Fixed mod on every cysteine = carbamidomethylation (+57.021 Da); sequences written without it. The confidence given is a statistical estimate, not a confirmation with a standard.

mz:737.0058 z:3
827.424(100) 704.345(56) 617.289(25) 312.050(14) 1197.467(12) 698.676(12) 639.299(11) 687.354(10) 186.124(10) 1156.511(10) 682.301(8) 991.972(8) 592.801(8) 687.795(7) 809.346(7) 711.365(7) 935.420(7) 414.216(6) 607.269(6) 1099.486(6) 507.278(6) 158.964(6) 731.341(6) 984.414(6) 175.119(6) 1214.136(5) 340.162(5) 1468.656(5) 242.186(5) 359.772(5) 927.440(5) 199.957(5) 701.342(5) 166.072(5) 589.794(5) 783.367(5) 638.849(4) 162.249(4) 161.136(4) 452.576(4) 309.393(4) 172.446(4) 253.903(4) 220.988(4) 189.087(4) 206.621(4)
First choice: not identified
Measured neutral mass: 2207.996 Da

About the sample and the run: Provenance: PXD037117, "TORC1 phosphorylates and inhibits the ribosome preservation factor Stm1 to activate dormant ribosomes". Organisms in this study: Saccharomyces cerevisiae and Homo sapiens. Acquired on Orbitrap Fusion Lumos.